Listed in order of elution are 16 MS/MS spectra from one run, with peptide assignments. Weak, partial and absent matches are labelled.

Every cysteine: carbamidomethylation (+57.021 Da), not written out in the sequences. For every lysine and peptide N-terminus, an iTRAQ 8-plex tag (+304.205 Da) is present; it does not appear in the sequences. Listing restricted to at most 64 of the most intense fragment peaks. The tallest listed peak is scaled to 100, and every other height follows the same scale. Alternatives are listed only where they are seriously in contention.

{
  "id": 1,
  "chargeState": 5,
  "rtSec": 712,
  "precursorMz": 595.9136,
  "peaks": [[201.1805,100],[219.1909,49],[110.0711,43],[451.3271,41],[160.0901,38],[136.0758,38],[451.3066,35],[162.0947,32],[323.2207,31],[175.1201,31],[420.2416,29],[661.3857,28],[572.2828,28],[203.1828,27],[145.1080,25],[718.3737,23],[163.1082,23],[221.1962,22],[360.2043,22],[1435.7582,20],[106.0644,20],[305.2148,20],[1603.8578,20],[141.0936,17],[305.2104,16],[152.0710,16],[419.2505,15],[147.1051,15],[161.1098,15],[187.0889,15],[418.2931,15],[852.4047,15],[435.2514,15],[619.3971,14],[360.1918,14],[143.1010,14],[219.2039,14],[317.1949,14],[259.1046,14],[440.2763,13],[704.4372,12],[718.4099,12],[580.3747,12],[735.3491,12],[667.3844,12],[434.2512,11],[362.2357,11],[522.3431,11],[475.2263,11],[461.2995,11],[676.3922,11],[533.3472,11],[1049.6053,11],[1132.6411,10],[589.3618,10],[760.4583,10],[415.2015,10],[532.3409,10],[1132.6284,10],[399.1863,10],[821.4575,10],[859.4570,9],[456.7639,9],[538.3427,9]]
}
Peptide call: none found

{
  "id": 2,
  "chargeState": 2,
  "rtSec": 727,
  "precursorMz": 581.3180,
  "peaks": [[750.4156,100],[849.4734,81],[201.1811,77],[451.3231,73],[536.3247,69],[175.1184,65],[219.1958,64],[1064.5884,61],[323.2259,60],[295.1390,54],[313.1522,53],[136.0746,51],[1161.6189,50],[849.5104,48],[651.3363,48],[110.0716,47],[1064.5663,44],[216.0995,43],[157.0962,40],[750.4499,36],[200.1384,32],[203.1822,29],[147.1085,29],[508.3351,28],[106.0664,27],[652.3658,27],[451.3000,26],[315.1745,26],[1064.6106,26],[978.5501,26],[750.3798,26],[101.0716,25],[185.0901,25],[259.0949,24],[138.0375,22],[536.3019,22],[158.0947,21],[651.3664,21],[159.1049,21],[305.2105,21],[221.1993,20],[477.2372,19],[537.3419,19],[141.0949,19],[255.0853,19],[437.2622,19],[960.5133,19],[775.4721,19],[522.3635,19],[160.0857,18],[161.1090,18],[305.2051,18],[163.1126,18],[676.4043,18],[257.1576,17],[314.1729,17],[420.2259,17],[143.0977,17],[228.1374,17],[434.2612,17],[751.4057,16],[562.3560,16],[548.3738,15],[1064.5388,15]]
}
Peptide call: none found

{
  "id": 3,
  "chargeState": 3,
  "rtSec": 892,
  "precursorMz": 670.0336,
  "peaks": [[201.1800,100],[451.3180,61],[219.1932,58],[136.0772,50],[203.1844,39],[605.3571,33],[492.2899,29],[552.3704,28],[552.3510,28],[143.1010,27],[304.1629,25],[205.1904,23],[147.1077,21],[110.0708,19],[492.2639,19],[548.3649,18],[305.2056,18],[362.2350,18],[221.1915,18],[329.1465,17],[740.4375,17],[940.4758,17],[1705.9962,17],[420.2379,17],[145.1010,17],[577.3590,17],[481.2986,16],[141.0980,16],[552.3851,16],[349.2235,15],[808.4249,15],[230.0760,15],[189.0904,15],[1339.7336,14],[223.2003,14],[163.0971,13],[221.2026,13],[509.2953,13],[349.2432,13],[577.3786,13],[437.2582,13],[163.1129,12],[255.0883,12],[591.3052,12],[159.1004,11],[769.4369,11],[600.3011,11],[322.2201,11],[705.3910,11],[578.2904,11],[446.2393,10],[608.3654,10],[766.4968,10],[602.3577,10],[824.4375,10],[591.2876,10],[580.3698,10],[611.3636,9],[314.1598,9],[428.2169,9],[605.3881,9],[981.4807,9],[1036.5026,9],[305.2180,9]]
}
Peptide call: unidentified

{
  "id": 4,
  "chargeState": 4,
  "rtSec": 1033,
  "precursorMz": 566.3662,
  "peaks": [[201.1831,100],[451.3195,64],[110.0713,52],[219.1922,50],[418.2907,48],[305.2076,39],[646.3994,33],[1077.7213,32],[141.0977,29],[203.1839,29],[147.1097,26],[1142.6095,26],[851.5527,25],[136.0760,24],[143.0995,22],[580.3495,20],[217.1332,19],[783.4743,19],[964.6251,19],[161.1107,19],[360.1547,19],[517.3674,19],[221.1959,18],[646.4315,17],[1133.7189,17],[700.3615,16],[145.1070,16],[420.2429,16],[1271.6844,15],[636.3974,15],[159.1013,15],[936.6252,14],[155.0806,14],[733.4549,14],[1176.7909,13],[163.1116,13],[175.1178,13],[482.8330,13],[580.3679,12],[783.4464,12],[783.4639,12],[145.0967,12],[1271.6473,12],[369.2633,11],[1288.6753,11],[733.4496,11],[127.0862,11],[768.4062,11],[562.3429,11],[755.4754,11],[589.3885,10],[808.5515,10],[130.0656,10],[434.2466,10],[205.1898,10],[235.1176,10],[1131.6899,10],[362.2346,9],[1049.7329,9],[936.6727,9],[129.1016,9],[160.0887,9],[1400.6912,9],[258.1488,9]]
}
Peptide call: KNILVVGPVPGQK via the M+1 peak (prob. 85%)
Bonds covered: 8 of 12
Peak identities:
369.2633: b(1)++
451.3195: y(1)
562.3429: y(2)-NH3
636.3974: y(3)
733.4496: y(4)
851.5527: b(2)
964.6251: b(3)
1049.7329: a(4)
1077.7213: b(4)
1176.7909: b(5)

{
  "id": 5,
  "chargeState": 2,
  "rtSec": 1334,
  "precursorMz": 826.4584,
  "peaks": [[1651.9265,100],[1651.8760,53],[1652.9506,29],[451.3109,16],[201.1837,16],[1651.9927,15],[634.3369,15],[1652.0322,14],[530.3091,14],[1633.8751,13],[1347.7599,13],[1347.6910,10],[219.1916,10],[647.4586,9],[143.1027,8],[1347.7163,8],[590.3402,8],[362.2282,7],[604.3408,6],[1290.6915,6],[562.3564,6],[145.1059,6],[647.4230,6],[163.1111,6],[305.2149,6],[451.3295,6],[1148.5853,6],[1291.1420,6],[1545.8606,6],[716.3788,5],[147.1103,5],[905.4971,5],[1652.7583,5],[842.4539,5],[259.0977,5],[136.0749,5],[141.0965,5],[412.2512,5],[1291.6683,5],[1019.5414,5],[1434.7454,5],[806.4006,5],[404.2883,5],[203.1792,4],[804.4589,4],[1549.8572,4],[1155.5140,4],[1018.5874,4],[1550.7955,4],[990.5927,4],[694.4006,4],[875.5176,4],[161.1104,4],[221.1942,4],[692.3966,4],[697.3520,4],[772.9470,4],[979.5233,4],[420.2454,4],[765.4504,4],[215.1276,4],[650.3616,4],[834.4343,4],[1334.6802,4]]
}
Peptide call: GNQLTSLPASFGR (prob. 55%)
Peak identities:
305.2149: tag ion
362.2282: b(1)
604.3408: b(3)
634.3369: y(6)
834.4343: y(8)
905.4971: b(6)
990.5927: a(7)
1018.5874: b(7)
1290.6915: y(12)

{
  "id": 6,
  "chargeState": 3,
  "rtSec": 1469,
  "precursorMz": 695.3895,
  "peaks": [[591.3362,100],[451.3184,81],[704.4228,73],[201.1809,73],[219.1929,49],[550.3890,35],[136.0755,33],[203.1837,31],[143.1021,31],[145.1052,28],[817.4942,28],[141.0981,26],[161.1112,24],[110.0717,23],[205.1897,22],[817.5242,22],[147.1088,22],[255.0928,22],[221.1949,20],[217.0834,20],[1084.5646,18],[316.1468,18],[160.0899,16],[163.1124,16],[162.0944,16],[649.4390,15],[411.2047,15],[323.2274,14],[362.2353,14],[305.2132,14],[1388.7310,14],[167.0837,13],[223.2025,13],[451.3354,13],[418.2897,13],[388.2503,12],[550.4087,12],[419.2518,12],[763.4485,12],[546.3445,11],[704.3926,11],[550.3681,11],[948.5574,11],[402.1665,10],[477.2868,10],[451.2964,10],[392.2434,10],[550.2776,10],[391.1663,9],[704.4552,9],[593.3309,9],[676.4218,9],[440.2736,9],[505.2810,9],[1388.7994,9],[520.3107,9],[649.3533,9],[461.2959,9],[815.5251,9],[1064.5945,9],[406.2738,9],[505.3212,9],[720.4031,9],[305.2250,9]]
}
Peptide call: TANLLMDENEVVK (prob. 90%)
Mass error: +1.1 ppm
Bonds covered: 6 of 12
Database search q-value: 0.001
Peak identities:
305.2132: tag ion
451.3184: y(1)
550.3890: y(2)
591.3362: b(3)
704.4228: b(4)
817.4942: b(5)
948.5574: b(6)

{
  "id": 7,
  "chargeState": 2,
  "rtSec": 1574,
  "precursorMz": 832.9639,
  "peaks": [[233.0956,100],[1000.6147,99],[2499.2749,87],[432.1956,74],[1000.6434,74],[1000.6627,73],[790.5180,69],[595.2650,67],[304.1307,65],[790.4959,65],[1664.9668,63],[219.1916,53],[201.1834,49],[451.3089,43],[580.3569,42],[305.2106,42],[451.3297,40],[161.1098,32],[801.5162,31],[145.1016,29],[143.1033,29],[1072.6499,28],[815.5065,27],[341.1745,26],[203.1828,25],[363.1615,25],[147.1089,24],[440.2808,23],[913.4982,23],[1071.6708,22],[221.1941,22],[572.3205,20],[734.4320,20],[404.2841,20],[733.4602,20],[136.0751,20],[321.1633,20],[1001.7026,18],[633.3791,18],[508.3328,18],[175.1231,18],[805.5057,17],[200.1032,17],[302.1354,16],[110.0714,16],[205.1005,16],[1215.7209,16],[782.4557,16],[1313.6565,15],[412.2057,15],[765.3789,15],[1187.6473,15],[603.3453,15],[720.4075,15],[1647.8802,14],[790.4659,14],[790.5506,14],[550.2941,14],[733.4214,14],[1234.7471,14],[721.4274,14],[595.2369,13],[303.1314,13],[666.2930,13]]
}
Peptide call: unidentified

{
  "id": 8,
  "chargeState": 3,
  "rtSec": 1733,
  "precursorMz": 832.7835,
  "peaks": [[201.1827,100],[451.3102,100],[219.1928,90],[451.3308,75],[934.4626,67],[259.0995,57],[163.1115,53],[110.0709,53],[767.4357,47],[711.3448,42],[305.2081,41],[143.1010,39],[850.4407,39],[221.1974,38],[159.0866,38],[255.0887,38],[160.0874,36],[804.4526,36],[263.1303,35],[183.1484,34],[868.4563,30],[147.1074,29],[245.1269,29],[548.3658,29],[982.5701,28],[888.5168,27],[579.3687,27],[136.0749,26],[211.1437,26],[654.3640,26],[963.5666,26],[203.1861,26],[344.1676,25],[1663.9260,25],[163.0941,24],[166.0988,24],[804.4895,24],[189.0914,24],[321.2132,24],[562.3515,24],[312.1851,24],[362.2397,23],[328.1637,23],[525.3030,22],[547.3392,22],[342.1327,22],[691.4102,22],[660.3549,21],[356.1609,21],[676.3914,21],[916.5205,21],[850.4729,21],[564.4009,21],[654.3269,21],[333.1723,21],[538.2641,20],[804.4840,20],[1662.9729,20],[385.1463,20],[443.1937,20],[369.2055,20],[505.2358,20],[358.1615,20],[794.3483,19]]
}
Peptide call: GYEITLPLEDEQPQQK (prob. 60%)
Peak identities:
136.0749: imm. Y
362.2397: b(1)
451.3102: y(1)
525.3030: b(2)
562.3515: y(2)-NH3
579.3687: y(2)
767.4357: b(4)
804.4895: y(4)
850.4729: b(5)-H2O
868.4563: b(5)

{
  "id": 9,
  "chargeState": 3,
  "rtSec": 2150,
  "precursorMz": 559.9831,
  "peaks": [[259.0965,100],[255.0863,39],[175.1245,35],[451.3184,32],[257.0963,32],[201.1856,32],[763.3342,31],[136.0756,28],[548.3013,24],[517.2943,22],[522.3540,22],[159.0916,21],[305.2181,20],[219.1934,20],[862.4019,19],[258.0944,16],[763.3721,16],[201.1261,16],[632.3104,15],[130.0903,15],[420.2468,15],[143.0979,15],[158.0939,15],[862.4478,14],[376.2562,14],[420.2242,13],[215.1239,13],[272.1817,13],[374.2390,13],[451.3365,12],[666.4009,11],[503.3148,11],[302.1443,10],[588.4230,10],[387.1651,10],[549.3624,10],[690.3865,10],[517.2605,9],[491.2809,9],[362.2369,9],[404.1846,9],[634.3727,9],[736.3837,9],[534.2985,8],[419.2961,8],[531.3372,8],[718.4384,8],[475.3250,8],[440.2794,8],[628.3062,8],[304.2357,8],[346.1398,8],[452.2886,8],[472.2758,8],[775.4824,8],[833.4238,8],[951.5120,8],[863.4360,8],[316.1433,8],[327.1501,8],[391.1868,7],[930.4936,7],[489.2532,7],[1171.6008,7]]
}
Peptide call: DPIPNSNNAK (prob. 60%)
Peak identities:
420.2468: b(1)
451.3184: y(1)
517.2943: b(2)
522.3540: y(2)
951.5120: y(6)

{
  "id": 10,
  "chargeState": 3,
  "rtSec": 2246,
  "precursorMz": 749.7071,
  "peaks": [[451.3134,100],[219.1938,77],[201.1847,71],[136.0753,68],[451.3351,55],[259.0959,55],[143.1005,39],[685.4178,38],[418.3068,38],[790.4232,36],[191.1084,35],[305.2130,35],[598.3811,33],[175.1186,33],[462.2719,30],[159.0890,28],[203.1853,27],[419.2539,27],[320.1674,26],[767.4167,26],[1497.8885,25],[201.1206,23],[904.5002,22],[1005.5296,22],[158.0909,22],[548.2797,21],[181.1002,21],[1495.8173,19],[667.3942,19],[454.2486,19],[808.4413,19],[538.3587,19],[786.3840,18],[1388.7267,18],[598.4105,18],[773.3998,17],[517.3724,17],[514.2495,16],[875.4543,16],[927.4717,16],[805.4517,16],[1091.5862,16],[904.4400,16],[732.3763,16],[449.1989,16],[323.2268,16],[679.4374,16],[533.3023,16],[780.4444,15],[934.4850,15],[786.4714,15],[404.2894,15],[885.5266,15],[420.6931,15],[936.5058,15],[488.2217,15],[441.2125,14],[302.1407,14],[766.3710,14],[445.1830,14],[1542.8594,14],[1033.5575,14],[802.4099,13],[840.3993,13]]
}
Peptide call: unidentified

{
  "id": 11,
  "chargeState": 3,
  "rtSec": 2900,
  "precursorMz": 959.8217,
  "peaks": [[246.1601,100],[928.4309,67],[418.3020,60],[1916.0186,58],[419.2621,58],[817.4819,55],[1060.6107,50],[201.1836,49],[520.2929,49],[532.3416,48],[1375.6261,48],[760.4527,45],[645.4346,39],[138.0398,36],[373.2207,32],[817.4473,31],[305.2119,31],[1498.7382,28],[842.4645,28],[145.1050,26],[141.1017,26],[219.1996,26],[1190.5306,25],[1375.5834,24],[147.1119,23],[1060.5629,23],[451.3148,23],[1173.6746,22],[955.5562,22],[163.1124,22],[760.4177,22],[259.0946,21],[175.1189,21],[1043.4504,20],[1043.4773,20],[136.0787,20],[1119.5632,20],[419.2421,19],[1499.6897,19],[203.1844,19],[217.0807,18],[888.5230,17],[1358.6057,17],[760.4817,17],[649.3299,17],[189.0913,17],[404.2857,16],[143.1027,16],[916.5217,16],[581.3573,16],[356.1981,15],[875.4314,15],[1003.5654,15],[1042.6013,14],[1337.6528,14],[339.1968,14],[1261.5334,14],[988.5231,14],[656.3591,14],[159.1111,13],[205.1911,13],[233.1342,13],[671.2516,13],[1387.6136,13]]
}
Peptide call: unassigned

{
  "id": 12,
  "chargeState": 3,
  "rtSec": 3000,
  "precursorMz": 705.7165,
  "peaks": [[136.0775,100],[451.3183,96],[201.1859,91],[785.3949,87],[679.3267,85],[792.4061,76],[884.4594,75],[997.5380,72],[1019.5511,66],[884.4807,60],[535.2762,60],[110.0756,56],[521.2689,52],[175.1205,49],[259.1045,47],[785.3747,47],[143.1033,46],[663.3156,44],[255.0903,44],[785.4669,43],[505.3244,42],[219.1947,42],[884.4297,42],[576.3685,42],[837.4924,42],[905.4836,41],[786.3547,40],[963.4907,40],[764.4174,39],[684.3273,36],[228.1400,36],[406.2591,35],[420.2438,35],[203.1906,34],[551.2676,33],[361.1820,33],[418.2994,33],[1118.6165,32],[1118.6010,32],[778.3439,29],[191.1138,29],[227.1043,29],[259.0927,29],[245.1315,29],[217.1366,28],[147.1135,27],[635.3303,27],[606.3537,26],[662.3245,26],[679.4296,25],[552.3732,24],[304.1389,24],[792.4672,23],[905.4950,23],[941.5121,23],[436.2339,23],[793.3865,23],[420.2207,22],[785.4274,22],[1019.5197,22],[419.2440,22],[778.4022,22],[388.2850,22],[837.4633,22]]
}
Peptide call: unassigned

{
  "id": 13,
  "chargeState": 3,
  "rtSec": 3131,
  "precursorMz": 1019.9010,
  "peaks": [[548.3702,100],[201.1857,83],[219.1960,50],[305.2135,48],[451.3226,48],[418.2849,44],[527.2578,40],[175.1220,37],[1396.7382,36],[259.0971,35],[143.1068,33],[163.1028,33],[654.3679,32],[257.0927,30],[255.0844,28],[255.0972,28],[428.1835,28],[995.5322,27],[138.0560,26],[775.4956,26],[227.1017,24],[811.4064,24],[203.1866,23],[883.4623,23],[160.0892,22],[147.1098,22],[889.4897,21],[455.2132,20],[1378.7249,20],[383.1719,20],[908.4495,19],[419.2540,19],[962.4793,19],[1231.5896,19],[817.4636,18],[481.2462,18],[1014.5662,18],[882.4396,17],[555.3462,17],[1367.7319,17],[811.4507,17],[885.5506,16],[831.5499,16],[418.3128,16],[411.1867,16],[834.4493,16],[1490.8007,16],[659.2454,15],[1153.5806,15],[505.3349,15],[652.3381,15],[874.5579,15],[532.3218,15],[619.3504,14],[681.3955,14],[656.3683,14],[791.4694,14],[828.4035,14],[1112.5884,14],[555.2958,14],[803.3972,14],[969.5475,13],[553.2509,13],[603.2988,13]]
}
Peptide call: unknown

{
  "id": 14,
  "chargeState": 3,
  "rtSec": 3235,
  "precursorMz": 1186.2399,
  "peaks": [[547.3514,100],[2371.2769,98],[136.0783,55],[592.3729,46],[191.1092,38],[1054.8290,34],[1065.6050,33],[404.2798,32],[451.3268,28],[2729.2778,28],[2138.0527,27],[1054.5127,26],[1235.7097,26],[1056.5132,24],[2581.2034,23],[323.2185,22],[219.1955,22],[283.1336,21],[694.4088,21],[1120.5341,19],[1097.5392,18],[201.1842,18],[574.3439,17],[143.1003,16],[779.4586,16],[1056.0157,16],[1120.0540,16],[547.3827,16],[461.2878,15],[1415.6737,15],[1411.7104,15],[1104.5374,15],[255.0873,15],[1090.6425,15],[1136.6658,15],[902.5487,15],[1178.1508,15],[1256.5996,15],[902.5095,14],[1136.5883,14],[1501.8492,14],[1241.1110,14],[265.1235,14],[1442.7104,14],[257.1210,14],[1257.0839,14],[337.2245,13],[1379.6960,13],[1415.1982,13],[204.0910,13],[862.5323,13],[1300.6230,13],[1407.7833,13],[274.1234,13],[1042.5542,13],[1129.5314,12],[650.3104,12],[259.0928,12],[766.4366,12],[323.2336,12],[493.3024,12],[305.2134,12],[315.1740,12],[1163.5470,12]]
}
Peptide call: no reliable match

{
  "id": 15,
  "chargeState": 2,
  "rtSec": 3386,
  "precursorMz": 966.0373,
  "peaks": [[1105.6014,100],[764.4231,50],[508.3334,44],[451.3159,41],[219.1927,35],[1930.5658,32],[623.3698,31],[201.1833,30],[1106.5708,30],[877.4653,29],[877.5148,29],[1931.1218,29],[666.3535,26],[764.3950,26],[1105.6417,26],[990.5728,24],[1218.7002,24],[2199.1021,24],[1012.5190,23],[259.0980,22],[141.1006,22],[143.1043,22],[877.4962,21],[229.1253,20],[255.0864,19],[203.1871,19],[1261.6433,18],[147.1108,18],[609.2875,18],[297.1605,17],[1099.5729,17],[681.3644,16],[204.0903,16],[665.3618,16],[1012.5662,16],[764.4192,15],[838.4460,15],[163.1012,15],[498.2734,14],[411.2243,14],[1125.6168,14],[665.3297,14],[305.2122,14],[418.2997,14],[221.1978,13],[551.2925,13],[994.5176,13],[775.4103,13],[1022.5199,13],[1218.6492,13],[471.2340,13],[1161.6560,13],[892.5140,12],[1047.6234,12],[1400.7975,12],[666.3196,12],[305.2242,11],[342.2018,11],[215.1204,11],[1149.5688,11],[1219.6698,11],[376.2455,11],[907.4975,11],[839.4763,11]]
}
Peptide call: unassigned

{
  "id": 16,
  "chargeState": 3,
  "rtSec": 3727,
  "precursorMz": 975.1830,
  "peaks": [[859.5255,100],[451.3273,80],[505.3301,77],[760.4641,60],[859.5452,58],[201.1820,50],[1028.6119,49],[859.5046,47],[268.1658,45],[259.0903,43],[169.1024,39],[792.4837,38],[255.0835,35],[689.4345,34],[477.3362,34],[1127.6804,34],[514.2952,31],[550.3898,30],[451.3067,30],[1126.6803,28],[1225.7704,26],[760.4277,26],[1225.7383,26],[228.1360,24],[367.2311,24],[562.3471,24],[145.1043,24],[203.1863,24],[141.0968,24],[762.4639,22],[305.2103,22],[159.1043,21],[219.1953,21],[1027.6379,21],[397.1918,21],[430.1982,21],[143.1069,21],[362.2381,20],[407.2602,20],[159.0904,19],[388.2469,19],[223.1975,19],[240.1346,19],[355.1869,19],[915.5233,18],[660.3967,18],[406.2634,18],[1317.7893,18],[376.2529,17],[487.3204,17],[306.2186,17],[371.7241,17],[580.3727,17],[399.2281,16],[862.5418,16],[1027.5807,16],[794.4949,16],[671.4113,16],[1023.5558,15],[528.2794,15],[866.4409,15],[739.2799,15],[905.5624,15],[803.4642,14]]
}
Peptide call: unassigned

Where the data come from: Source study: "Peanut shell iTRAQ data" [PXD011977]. The sample comes from Arachis hypogaea. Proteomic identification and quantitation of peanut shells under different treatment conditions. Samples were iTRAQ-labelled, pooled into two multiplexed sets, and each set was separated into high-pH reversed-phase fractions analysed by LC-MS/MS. Experimental condition: run type: fraction series; material: shell; extract: high-pH reversed-phase peptide fraction; itraq channels: mixed treatment conditions. Enzyme used for proteolysis: trypsin. The mass spectrometer was TripleTOF 5600.